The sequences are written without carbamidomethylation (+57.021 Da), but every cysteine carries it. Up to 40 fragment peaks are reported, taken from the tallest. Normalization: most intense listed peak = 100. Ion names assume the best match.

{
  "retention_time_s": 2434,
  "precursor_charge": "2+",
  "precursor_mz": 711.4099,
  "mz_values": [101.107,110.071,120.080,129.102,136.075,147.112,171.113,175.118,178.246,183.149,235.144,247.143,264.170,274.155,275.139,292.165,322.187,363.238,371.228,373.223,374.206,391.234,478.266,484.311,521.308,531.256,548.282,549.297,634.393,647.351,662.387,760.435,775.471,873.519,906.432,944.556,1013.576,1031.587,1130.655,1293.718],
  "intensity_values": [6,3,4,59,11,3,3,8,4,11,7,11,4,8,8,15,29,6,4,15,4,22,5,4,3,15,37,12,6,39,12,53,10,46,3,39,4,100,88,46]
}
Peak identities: 175.12 is y1 +R, 322.19 is y2 +F, 548.28 is y4 +PE, 647.35 is y5 +V, 760.44 is y6 +I, 873.52 is y7 +L, 944.56 is y8 +A, 1031.59 is y9 +S, 1130.66 is y10 +V, 1293.72 is y11 +Y, 292.17 is b2 +KY, 391.23 is b3 +V, 478.27 is b4 +S, 549.30 is b5 +A, 662.39 is b6 +L, 775.47 is b7 +I, 531.26 is y4-NH3, 1013.58 is y9-H2O, 274.16 is b2-H2O, 275.14 is b2-NH3, 373.22 is b3-H2O, 374.21 is b3-NH3, 101.11 is a1, 264.17 is a2, 363.24 is a3, 521.31 is a5, 634.39 is a6, 371.23 is internal VSAL, 120.08 is imm F, 136.08 is imm Y
Best hit: KYVSALIVPEFR
Confidence: 99%
Mods: none
Calculated monoisotopic mass: 1420.8078 Da
Error: -1.8 ppm
Intensity explained: 86%
Bond coverage: 10 of 11

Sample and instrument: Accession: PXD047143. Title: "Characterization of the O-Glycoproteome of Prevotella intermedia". The sample derives from Prevotella intermedia ATCC 25611 = DSM 20706. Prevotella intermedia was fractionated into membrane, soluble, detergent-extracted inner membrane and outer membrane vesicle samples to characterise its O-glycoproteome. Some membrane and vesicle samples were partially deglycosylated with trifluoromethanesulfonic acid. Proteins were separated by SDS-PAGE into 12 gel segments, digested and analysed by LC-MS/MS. Sample conditions: strain: ATCC 25611. Proteins were cut into peptides with trypsin. Spectra were acquired on Orbitrap Fusion Lumos.